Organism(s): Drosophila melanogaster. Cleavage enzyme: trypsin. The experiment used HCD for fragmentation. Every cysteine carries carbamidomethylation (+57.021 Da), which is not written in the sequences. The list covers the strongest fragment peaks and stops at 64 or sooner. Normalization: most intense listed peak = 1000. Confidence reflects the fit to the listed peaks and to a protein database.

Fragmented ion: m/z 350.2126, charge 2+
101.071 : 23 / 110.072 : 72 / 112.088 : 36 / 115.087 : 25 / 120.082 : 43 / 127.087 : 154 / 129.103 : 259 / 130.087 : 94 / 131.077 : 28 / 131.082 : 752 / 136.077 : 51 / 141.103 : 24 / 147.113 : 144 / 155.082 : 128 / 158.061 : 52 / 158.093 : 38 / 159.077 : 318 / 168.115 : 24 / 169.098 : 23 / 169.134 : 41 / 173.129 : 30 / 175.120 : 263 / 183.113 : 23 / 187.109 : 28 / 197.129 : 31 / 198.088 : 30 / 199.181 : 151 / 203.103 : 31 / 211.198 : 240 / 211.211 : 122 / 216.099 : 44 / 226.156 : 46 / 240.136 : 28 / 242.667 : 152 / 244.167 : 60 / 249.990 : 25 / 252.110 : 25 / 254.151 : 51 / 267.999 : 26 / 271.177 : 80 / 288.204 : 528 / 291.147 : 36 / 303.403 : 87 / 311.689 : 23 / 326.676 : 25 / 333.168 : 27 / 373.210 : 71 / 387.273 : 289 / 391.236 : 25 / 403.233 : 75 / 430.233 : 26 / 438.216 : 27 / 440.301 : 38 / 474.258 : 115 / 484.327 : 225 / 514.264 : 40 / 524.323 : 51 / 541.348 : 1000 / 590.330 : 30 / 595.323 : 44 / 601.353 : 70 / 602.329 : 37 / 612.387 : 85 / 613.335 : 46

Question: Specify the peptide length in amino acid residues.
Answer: Residue count: 7.

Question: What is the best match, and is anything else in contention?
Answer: SAGPVLR
Certainty: 99%

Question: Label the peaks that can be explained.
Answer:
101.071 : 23 ? / 110.072 : 72 ? / 112.088 : 36 immonium R-NH3 / 115.087 : 25 ? / 120.082 : 43 ? / 127.087 : 154 internal GP-CO / 129.103 : 259 ? / 130.087 : 94 ? / 131.077 : 28 ? / 131.082 : 752 a2 / 136.077 : 51 ? / 141.103 : 24 ? / 147.113 : 144 ? / 155.082 : 128 internal GP / 158.061 : 52 ? / 158.093 : 38 y1-NH3 / 159.077 : 318 b2 / 168.115 : 24 ? / 169.098 : 23 ? / 169.134 : 41 internal PV-CO / 173.129 : 30 ? / 175.120 : 263 y1 / 183.113 : 23 ? / 187.109 : 28 ? / 197.129 : 31 internal PV / 198.088 : 30 b3-H2O / 199.181 : 151 ? / 203.103 : 31 ? / 211.198 : 240 ? / 211.211 : 122 ? / 216.099 : 44 b3 / 226.156 : 46 ? / 240.136 : 28 ? / 242.667 : 152 y4++ / 244.167 : 60 ? / 249.990 : 25 ? / 252.110 : 25 ? / 254.151 : 51 internal GPV / 267.999 : 26 ? / 271.177 : 80 y5++ / 288.204 : 528 y2 / 291.147 : 36 ? / 303.403 : 87 ? / 311.689 : 23 ? / 326.676 : 25 ? / 333.168 : 27 ? / 373.210 : 71 ? / 387.273 : 289 y3 / 391.236 : 25 ? / 403.233 : 75 ? / 430.233 : 26 ? / 438.216 : 27 ? / 440.301 : 38 ? / 474.258 : 115 ? / 484.327 : 225 y4 / 514.264 : 40 ? / 524.323 : 51 y5-NH3 / 541.348 : 1000 y5 / 590.330 : 30 ? / 595.323 : 44 ? / 601.353 : 70 ? / 602.329 : 37 ? / 612.387 : 85 y6 / 613.335 : 46 ?

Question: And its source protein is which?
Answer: Cyclope, isoform A (cype, Q9VMS1), residues 9 to 15 (shared; other genes: 3).

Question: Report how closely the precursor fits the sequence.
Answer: The mass error is +4.5 ppm, as the calculated m/z is 350.2110.

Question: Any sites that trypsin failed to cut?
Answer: No site was missed.